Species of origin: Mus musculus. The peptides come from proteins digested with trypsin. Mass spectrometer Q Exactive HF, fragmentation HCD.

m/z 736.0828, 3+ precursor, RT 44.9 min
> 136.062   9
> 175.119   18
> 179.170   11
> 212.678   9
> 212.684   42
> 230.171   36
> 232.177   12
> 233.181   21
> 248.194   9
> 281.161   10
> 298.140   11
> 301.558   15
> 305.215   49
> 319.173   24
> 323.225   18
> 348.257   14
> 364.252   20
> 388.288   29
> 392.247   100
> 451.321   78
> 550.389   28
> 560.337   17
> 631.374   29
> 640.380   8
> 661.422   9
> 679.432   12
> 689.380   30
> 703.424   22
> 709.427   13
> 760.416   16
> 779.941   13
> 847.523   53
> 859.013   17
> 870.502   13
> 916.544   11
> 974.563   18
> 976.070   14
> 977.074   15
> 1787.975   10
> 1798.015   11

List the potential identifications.
[+304.2071]-SPAEAK[+304.2071]S[+79.9663]PAEVK[+304.2071]
Match probability: 99%

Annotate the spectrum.
y1 (451.321), y2 (550.389), y3 (679.432), y5 (847.523), b1 (392.247), b3 (560.337), b4 (689.380), b5 (760.416), y3-H2O (661.422), y6-H3PO4 (916.544), y11-H3PO4^2+ (859.013), b7-H3PO4^2+ (631.374), b10-H3PO4^2+ (779.941), a1 (364.252), precursor-H3PO4^3+ (703.424), int. PAE (298.140), cleaved tag (305.215)

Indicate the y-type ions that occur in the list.
y1, y2, y3 and y5.